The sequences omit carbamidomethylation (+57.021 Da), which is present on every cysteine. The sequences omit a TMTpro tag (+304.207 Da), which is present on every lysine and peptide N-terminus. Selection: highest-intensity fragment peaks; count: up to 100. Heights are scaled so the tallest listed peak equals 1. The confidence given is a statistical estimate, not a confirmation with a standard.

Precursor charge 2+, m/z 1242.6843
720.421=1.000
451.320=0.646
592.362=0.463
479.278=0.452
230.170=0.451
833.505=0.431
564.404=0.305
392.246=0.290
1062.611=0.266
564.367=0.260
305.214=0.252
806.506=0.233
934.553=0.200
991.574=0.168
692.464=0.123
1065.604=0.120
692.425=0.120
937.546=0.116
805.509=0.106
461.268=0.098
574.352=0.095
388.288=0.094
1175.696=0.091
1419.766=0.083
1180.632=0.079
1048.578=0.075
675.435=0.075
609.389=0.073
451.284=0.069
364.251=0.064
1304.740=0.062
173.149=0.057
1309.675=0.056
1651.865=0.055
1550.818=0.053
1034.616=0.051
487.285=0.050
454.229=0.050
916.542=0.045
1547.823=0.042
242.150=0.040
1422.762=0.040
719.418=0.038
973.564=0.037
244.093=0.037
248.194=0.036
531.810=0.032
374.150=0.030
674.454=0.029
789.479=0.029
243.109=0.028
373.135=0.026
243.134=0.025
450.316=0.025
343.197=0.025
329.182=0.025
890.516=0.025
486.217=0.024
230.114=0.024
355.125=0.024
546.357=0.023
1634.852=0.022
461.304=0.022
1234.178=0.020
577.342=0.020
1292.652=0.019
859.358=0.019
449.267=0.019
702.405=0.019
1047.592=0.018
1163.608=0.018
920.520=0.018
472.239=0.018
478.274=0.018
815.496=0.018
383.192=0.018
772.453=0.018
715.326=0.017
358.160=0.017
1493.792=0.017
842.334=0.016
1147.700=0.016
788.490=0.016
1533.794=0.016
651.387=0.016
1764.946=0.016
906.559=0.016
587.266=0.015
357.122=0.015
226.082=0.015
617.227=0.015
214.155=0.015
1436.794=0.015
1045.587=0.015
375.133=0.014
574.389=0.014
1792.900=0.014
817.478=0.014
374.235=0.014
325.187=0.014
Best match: SSIQITGALEDQMNQLK
Reliability: very high, 99%
Lower-ranked matches: none close
PTMs: only the fixed ones
Backbone bonds with an ion: 16 of 16
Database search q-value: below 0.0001
Species: Homo sapiens
Precursor neutral mass: 2483.354 Da
Peaks accounted for:
ion	m/z
b4	720.421
y1	451.320
b3	592.362
b2	479.278
b5	833.505
y2	564.404
b1	392.246
b8	1062.611
a3	564.367
tag ion	305.214
y4	806.506
b6	934.553
b7	991.574
y3	692.464
y6	1065.604
a4	692.425
y5	937.546
a5	805.509
b2-H2O	461.268
b3-H2O	574.352
b9	1175.696
b11	1419.766
y7	1180.632
y6-NH3	1048.578
y3-NH3	675.435
a2	451.284
a1	364.251
b10	1304.740
y8	1309.675
y12	1651.865
y11	1550.818
a8	1034.616
b6-H2O	916.542
b12	1547.823
IQ internal	242.150
y9	1422.762
b7-H2O	973.564
DQ internal	244.093
QMN internal	374.150
y3-H2O	674.454
y4-NH3	789.479
NQ internal	243.109
EDQ internal	373.135
LE internal	243.134
QIT internal	343.197
SIQ internal	329.182
LEDQ internal	486.217
TGA internal	230.114
EDQ-H2O internal	355.125
y12-NH3	1634.852
p-NH3++	1234.178
y8-NH3	1292.652
b4-H2O	702.405
y7-NH3	1163.608
y5-NH3	920.520
b5-H2O	815.496
LED internal	358.160
y10	1493.792
a9	1147.700
y4-H2O	788.490
y11-NH3	1533.794
y13	1764.946
a6	906.559
IQ-CO internal	214.155
b8-NH3	1045.587
DQM internal	375.133
b14	1792.900
QIT-H2O internal	325.187

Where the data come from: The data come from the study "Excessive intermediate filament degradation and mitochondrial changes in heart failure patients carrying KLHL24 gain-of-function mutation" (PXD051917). The sample comes from Homo sapiens. Protease used: trypsin. Instrument: Orbitrap Exploris 480; fragmentation: HCD.